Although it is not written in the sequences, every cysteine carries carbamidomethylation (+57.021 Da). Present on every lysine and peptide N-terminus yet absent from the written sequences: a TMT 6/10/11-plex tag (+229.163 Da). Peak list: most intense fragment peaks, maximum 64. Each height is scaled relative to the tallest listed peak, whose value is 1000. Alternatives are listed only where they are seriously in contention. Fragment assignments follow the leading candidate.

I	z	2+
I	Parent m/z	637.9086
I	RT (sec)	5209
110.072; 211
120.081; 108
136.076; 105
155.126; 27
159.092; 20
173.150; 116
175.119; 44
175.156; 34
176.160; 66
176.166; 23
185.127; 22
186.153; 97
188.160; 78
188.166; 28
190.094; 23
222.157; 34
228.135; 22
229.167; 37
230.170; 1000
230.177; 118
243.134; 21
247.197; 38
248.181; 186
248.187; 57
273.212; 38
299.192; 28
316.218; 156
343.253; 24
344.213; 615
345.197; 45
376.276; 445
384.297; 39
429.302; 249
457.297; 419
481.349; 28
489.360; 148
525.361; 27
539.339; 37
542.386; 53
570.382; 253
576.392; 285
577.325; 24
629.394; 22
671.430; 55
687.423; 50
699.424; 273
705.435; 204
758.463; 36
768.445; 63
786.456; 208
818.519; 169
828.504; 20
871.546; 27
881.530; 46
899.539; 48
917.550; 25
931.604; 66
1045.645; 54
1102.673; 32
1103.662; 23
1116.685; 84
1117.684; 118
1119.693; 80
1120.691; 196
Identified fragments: 376.28 -> y1; 489.36 -> y2; 576.39 -> y3; 705.44 -> y4; 818.52 -> y5; 931.60 -> y6; 344.21 -> b1; 457.30 -> b2; 570.38 -> b3; 699.42 -> b4; 786.46 -> b5; 899.54 -> b6; 687.42 -> y4-H2O; 768.45 -> b5-H2O; 881.53 -> b6-H2O; 316.22 -> a1; 429.30 -> a2; 542.39 -> a3; 671.43 -> a4; 758.46 -> a5; 871.55 -> a6; 629.39 -> precursor-NH3++; 243.13 -> LE internal; 230.17 -> cleaved tag
Possible identities: {"NLLESLK": "99%"}
Mods: only the fixed ones; Elemental formula: C52[13C]8H105N11[15N]2O16; Mass error: +1.2 ppm; Explained intensity: 67%; Cleavages seen: 6 of 6; Observed mass: 1273.803 Da; Residues the ladder does not order: none

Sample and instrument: Sample from Homo sapiens. Methanol/chloroform precipitation, urea lysis, LysC/trypsin digestion, C18 SepPak desalting, TMT labelling, pooling, high-pH reversed-phase fractionation (8 fractions); Q Exactive HF. Sample details: run type: fraction series; material: cells; fraction: 6. The peptides result from digestion with trypsin. Measured on Q Exactive HF (HCD).